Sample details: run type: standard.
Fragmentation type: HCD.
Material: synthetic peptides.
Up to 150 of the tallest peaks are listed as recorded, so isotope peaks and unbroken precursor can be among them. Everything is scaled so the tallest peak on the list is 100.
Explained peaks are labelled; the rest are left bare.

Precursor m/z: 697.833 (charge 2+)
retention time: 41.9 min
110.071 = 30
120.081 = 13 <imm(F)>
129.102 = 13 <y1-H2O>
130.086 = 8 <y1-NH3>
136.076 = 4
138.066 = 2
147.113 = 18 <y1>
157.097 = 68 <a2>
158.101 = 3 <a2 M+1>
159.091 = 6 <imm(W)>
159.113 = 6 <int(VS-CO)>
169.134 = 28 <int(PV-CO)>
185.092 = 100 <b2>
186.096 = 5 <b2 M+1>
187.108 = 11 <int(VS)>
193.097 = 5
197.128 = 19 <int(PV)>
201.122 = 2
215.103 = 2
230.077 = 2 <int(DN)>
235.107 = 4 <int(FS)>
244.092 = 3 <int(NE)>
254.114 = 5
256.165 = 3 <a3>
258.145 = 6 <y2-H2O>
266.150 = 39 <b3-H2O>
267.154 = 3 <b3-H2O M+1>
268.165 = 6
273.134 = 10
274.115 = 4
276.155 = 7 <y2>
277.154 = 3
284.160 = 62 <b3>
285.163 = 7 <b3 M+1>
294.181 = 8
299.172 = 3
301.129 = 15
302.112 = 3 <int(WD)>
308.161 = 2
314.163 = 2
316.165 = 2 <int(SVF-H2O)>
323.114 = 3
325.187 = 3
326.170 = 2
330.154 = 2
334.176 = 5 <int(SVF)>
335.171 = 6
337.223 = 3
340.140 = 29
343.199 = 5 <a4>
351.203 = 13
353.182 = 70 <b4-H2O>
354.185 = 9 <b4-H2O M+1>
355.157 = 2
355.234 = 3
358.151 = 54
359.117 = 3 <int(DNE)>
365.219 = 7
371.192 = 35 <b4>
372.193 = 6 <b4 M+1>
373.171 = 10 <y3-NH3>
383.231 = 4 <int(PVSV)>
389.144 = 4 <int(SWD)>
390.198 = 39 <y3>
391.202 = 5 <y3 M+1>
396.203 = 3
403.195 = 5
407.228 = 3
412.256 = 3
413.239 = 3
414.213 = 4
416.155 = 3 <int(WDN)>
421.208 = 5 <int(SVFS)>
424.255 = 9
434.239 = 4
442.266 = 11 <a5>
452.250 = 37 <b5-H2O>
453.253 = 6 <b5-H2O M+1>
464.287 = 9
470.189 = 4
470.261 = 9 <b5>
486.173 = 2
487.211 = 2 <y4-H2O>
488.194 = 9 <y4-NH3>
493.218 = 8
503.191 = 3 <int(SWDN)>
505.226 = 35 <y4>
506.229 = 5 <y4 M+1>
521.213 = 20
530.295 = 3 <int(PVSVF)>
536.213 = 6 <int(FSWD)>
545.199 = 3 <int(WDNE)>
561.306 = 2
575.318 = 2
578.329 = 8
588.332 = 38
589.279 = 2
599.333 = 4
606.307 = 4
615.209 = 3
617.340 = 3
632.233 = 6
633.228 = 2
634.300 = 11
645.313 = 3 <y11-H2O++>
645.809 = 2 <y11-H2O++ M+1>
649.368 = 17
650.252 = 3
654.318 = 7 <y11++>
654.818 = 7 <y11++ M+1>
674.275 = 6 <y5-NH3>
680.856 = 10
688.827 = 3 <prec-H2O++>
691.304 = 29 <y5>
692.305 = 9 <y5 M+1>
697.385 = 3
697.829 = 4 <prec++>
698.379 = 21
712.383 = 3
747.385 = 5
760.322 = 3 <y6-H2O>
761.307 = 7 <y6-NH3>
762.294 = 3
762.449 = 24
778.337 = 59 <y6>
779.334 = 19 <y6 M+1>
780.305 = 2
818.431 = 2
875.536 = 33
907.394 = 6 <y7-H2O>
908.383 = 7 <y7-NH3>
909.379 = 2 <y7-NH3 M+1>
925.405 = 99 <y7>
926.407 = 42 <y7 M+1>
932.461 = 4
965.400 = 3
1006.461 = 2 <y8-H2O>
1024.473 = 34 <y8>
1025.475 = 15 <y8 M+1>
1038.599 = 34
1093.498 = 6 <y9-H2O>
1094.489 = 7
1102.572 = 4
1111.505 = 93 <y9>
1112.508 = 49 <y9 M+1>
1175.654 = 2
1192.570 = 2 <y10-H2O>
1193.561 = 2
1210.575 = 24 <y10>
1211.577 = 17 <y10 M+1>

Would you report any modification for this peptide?
No.

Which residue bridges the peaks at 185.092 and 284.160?
The residue matching the gap of 99.068 is valine (V), residue mass 99.068.

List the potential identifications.
SPVSVFSWDNEK (confident)
Likely interfering peptide: GYHYIIANLGFK (2+), giving y2 294.181, y3 351.203, b3 358.151, y4 464.287, b4 521.213, y5 578.329, b5 634.300, y6 649.368, b6 747.385, y7 762.449, y8 875.536, b8 932.461, y9 1038.599, b10 1102.572, y10 1175.654